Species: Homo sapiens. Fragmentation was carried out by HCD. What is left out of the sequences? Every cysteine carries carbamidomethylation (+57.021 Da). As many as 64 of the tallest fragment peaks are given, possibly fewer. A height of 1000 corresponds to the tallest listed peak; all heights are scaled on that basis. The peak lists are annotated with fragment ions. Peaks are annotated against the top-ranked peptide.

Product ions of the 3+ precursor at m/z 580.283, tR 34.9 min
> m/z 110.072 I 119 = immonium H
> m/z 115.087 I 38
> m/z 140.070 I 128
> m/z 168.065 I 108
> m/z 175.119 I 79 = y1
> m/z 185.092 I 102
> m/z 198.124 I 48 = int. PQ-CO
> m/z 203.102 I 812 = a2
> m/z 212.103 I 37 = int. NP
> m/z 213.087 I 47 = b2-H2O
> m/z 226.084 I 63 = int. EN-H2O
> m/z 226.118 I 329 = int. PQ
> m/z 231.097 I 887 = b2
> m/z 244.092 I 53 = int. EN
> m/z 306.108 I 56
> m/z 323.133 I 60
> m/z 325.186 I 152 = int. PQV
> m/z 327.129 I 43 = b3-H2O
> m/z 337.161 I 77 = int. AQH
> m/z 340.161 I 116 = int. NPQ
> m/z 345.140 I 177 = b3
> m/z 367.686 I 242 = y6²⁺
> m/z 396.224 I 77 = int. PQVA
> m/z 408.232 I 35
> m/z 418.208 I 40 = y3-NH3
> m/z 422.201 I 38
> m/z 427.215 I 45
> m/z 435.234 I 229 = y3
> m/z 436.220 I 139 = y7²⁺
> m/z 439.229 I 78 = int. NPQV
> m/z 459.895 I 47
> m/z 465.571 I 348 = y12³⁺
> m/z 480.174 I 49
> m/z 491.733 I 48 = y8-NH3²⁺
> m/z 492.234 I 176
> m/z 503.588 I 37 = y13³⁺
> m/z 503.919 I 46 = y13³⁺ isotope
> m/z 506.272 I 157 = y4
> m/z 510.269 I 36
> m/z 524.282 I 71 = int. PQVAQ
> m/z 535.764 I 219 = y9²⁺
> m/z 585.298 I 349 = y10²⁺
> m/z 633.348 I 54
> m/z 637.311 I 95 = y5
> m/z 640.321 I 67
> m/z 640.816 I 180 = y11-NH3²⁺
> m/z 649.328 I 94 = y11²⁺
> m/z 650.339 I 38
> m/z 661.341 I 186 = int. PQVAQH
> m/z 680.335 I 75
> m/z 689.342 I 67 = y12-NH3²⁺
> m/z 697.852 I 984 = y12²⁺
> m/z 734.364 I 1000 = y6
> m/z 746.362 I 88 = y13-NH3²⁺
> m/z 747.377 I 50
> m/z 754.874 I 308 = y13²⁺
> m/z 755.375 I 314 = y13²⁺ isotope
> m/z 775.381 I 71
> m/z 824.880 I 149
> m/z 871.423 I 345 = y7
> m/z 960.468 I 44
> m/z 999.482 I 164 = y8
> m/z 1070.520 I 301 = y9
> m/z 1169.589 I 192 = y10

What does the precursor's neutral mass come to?
1737.827 Da [(m/z − 1.00728) × 3].

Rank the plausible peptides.
TENPQVAQHPMAPYR
P(correct): 0.99